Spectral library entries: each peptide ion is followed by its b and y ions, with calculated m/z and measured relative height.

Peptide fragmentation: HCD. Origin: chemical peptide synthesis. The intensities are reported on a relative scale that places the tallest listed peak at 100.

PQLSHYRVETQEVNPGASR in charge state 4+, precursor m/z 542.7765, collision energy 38
175.119  20 = y1
226.119  43 = b2
244.135  40 = y5 2+
262.151  5 = y2
333.188  8 = y3
339.203  10 = b3
390.210  39 = y4
426.235  4 = b4
441.733  4 = b7 2+
447.230  2 = b11 3+
487.262  100 = y5
491.267  2 = b8 2+
555.788  17 = b9 2+
563.294  4 = b5
601.305  33 = y6
606.312  16 = b10 2+
648.329  4 = y17 3+
670.341  21 = b11 2+
700.374  3 = y7
726.357  9 = b6
734.863  25 = b12 2+
784.397  3 = b13 2+
882.458  2 = b7
1110.569  2 = b9

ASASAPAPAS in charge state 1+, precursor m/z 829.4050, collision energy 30
230.114  17 = b3
274.140  52 = y3
317.146  3 = b4
345.177  3 = y4
388.183  10 = b5
442.230  100 = y5
485.235  6 = b6
513.267  11 = y6
556.273  30 = b7
600.299  3 = y7
653.325  3 = b8
724.362  8 = b9

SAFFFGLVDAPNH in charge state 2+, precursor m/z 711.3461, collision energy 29
156.077  17 = y1
159.076  16 = b2
270.120  6 = y2
306.145  100 = b3
367.172  94 = y3
438.210  44 = y4
453.213  23 = b4
485.243  4 = y9 2+
553.237  39 = y5
558.777  2 = y10 2+
600.282  5 = b5
632.311  2 = y11 2+
652.305  39 = y6
657.303  4 = b6
765.389  12 = y7
770.387  3 = b7
822.410  70 = y8
869.456  1 = b8
969.479  54 = y9
1116.547  21 = y10
1263.616  3 = y11

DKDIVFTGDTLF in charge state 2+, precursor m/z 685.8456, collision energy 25
166.086  100 = y1
244.129  8 = b2
279.170  60 = y2
359.156  14 = b3
380.218  6 = y3
410.216  1 = b7 2+
472.240  38 = b4
495.245  2 = y4
496.240  2 = b9 2+
546.764  45 = b10 2+
552.266  12 = y5
571.309  85 = b5
603.306  9 = b11 2+
653.314  45 = y6
718.377  49 = b6
800.383  65 = y7
819.425  32 = b7
876.446  5 = b8
899.451  15 = y8
991.473  17 = b9
1092.521  87 = b10
1205.605  48 = b11

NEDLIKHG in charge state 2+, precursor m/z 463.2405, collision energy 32
213.098  100 = y2
244.093  29 = b2
284.184  4 = y5 2+
341.193  33 = y3
341.698  8 = y6 2+
359.120  22 = b3
406.219  9 = y7 2+
454.277  22 = y4
472.204  6 = b4
567.361  23 = y5
682.388  49 = y6
811.431  11 = y7